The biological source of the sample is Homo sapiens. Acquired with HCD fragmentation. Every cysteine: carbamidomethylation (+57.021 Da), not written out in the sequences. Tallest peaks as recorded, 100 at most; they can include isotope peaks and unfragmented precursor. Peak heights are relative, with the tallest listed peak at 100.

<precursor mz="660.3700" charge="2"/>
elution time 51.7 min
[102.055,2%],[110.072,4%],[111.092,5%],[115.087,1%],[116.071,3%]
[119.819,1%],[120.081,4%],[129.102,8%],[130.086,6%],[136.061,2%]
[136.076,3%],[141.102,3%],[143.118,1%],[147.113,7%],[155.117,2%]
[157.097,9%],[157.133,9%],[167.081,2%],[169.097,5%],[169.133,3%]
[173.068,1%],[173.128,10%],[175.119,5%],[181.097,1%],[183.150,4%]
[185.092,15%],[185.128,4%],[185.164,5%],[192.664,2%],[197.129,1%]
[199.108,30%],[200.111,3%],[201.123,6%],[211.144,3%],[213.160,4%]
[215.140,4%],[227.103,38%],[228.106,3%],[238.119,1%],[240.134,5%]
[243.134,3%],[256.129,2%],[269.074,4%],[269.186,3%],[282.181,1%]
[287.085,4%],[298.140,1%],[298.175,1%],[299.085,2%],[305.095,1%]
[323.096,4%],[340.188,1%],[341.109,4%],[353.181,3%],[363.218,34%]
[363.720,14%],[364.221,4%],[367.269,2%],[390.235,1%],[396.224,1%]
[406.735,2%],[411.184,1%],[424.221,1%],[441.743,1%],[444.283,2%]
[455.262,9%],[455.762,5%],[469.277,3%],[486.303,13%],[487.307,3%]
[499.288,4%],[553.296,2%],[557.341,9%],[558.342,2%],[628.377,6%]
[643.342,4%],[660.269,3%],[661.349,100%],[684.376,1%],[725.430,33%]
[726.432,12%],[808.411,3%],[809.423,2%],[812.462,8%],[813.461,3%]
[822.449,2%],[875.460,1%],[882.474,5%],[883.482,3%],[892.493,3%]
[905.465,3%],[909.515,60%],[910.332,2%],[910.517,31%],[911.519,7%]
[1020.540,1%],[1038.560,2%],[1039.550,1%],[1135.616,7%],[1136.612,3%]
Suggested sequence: ALPEPSPAAPTLR
Confidence: almost certain
Mods: none
Calculated monoisotopic mass: 1318.7245 Da
Protein match: Plectin (PLEC, Q15149)
Position in protein: 1189-1201
Neutral mass: 1318.725 Da
What each peak is: y9 = 909.515; internal-PE = 227.103; y7++ = 363.218; y7 = 725.430; y9 13C = 910.517; internal-PT = 199.108; internal-PS = 185.092; y7++ 13C = 363.720; y4 = 486.303; y7 13C = 726.432; a2 = 157.133; internal-PS-CO = 157.097; y9++ = 455.262; y5 = 557.341; y8 = 812.462; y11 = 1135.616; y9 13C2 = 911.519; y6 = 628.377; internal-PA = 169.097; y1 = 175.119; y9++ 13C = 455.762; internal-PAA = 240.134; internal-LP-CO = 183.150; internal-TL = 215.140; y7++ 13C2 = 364.221; b2 = 185.128; internal-PT 13C = 200.111; y8 13C = 813.461; y4-NH3 = 469.277; y11 13C = 1136.612; internal-PA-CO = 141.102; y4 13C = 487.307; internal-LP = 211.144; internal-PE 13C = 228.106; internal-PSPA = 353.181; y9-NH3 = 892.493; y10 = 1038.560; y8++ = 406.735; internal-PS-H2O = 167.081; internal-SPA = 256.129; y5 13C = 558.342; immonium E = 102.055; y10-H2O = 1020.540; internal-PT-H2O = 181.097; internal-TL-H2O = 197.129; internal-PSPAA = 424.221; internal-PEPS = 411.184; b3 = 282.181; internal-LPE = 340.188; internal-SPA-H2O = 238.119